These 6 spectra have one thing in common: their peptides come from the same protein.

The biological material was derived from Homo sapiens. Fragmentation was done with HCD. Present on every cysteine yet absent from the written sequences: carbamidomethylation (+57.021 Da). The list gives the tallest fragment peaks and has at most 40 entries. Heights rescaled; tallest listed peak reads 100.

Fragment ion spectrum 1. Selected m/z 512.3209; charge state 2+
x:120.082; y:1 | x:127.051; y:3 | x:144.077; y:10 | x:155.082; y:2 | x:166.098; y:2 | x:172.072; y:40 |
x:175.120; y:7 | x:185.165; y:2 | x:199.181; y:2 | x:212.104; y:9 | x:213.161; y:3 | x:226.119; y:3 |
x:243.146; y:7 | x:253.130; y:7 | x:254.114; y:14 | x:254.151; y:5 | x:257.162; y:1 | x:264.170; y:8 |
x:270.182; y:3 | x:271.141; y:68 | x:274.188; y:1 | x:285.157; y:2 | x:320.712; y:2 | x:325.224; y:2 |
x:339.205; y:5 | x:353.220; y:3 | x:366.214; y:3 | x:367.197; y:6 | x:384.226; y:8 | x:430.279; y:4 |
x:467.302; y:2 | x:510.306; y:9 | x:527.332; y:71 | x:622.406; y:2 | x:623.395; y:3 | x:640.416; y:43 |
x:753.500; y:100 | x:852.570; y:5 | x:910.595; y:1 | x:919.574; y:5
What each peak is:
m/z 753.50: y(7)+
m/z 527.33: y(5)+
m/z 271.14: b(3)+
m/z 640.42: y(6)+
m/z 172.07: b(2)+
m/z 254.11: b(3)-NH3+
m/z 144.08: a(2)+
m/z 510.31: y(5)-NH3+
m/z 264.17: y(5)++
m/z 384.23: b(4)+
m/z 175.12: y(1)+
m/z 243.15: a(3)+
m/z 253.13: b(3)-H2O+
m/z 367.20: b(4)-NH3+
m/z 852.57: y(8)+
m/z 254.15: int(PGV)
m/z 430.28: y(4)+
m/z 623.40: y(6)-NH3+
m/z 366.21: b(4)-H2O+
m/z 353.22: int(PGVV)
m/z 270.18: int(GVI)
m/z 213.16: int(VI)
m/z 155.08: int(PG)
m/z 185.17: int(VI-CO)
m/z 320.71: y(6)++
m/z 274.19: y(2)+
m/z 257.16: y(2)-NH3+
Likeliest peptide: NGVILPGVVR (prob. 0.99)

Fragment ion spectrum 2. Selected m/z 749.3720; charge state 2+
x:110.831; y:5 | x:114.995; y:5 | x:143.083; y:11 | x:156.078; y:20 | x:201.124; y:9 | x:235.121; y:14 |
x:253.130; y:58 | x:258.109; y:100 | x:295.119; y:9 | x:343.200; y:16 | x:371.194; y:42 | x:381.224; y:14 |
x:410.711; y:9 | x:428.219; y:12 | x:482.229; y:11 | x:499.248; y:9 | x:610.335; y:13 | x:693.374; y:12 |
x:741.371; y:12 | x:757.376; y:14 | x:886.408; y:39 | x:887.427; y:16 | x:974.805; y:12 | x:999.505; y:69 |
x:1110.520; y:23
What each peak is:
m/z 258.11: b(3)+
m/z 999.51: y(8)+
m/z 253.13: y(2)+
m/z 371.19: b(4)+
m/z 886.41: y(7)+
m/z 1110.52: y(9)-NH3+
m/z 156.08: y(1)+
m/z 343.20: a(4)+
m/z 757.38: y(6)+
m/z 381.22: y(3)+
m/z 235.12: y(2)-H2O+
m/z 610.34: y(5)+
m/z 741.37: b(7)+
m/z 693.37: y(6)-CH4SO+
m/z 482.23: b(5)-NH3+
m/z 143.08: b(2)+
m/z 499.25: b(5)+
Likeliest peptide: AADLQLEM(+15.99)TQKPH (prob. 0.99)

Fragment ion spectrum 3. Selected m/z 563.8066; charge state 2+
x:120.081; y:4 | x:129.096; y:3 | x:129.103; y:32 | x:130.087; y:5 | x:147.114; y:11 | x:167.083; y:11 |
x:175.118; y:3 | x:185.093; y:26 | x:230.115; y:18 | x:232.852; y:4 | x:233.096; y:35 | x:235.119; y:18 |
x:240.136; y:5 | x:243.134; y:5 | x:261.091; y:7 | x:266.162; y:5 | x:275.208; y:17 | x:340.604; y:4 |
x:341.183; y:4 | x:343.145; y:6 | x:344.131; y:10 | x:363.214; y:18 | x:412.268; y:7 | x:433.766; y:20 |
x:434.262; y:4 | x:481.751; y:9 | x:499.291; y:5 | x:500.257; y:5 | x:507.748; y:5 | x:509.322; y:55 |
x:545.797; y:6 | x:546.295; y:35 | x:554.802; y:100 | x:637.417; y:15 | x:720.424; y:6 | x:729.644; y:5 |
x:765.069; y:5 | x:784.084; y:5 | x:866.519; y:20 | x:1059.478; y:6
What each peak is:
m/z 554.80: prec-H2O++
m/z 509.32: y(4)+
m/z 233.10: a(2)+
m/z 129.10: y(1)-H2O+
m/z 433.77: y(7)++
m/z 866.52: y(7)+
m/z 363.21: int(KPH)
m/z 230.12: int(TQ)
m/z 235.12: int(PH)
m/z 275.21: y(2)+
m/z 637.42: y(5)+
m/z 147.11: y(1)+
m/z 344.13: b(3)-H2O+
m/z 481.75: b(8)-H2O++
m/z 412.27: y(3)+
m/z 261.09: b(2)+
m/z 499.29: y(8)++
m/z 130.09: y(1)-NH3+
m/z 266.16: int(HK)
Likeliest peptide: EMTQKPHKK (prob. 0.99)

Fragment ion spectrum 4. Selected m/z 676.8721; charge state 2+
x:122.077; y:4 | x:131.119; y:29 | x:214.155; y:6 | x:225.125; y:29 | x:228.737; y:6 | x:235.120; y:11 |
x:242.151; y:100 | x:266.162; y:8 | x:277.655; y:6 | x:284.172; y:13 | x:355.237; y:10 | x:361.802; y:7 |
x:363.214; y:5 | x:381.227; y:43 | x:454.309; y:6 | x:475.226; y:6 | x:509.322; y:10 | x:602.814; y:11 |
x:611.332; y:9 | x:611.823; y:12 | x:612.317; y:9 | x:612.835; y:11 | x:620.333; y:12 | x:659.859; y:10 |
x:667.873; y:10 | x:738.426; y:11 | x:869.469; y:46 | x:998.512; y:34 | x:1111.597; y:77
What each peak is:
m/z 242.15: b(2)+
m/z 1111.60: y(9)+
m/z 869.47: y(7)+
m/z 381.23: y(3)+
m/z 998.51: y(8)+
m/z 225.13: b(2)-NH3+
m/z 284.17: y(2)+
m/z 620.33: y(10)++
m/z 611.82: y(10)-NH3++
m/z 235.12: int(PH)
m/z 738.43: y(6)+
m/z 355.24: b(3)+
m/z 667.87: prec-H2O++
m/z 509.32: y(4)+
m/z 611.33: y(10)-H2O++
m/z 266.16: y(2)-H2O+
m/z 214.16: a(2)+
m/z 475.23: int(LEMT)
m/z 363.21: y(3)-H2O+
Likeliest peptide: LQLEMTQKPHK (prob. 0.99)

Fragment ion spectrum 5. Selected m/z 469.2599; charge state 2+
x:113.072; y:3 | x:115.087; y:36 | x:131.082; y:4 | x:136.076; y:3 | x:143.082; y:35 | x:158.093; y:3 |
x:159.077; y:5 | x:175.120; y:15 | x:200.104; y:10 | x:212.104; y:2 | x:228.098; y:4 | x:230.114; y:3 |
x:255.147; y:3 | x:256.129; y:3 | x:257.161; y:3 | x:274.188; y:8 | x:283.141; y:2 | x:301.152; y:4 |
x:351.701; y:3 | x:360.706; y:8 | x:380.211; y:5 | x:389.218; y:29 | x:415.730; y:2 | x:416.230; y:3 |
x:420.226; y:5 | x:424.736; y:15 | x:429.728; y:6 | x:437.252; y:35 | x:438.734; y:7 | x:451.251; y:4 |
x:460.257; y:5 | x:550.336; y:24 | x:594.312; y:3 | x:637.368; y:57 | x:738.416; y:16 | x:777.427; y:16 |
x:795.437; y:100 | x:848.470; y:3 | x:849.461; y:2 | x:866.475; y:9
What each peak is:
m/z 795.44: y(7)+
m/z 637.37: y(5)+
m/z 115.09: a(2)+
m/z 437.25: y(3)+
m/z 143.08: b(2)+
m/z 389.22: y(7)-H2O++
m/z 550.34: y(4)+
m/z 738.42: y(6)+
m/z 777.43: y(7)-H2O+
m/z 175.12: y(1)+
m/z 424.74: y(8)-H2O++
m/z 200.10: b(3)+
m/z 866.48: y(8)+
m/z 274.19: y(2)+
m/z 360.71: y(6)-H2O++
m/z 159.08: int(GT)
m/z 420.23: y(3)-NH3+
m/z 460.26: prec-H2O++
m/z 131.08: int(GT-CO)
m/z 301.15: b(4)+
m/z 848.47: y(8)-H2O+
m/z 136.08: imm Y
m/z 230.11: int(AGT)
m/z 257.16: y(2)-NH3+
m/z 158.09: y(1)-NH3+
m/z 212.10: int(AGT-H2O)
m/z 283.14: b(4)-H2O+
Likeliest peptide: AAGTSLYVR (prob. 0.99)

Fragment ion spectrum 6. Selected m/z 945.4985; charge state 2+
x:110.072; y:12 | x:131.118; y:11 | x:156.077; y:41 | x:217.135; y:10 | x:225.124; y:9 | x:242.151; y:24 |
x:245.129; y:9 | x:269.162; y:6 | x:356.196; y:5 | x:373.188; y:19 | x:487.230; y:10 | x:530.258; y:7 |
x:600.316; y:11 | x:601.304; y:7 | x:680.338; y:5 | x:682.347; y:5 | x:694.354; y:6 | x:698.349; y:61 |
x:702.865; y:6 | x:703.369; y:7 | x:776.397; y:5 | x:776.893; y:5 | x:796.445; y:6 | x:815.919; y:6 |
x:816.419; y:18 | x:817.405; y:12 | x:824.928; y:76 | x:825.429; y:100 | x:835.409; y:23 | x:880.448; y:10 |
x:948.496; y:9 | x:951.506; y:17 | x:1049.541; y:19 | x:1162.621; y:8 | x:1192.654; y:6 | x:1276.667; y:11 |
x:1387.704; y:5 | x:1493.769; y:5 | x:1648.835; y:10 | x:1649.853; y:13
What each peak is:
m/z 825.43: y(15)++ isotope
m/z 824.93: y(15)++
m/z 698.35: y(7)+
m/z 156.08: y(1)+
m/z 242.15: b(2)+
m/z 835.41: y(8)+
m/z 1049.54: y(10)+
m/z 373.19: int(QPF)
m/z 816.42: y(15)-NH3++
m/z 1649.85: y(15)+ isotope
m/z 817.41: y(8)-H2O+
m/z 110.07: imm H
m/z 600.32: int(PFQNL)
m/z 1276.67: y(12)+
m/z 880.45: y(16)-NH3++
m/z 1648.84: y(15)+
m/z 487.23: int(PFQN)
m/z 217.14: int(PF-CO)
m/z 225.12: b(2)-NH3+
m/z 245.13: int(PF)
m/z 948.50: y(9)+
m/z 1162.62: y(11)+
m/z 530.26: y(5)+
m/z 703.37: y(13)++ isotope
m/z 269.16: y(2)+
m/z 702.87: y(13)++
m/z 1192.65: b(10)+
m/z 694.35: y(13)-NH3++
m/z 815.92: y(15)-H2O++
m/z 680.34: y(7)-H2O+
m/z 776.89: y(14)++ isotope
m/z 356.20: y(3)+
m/z 776.40: y(14)++
m/z 1387.70: y(13)-NH3+
Likeliest peptide: IQPFQNLTLHPASSSLH (prob. 0.99)

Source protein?
Branched-chain-amino-acid aminotransferase, mitochondrial (BCAT2, O15382).

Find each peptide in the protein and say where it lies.
AADLQLEMTQKPH (34-46), LQLEMTQKPHK (37-47), EMTQKPHKK (40-48), IQPFQNLTLHPASSSLH (80-96), AAGTSLYVR (162-170), NGVILPGVVR (289-298).

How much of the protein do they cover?
51/392 residues (13%).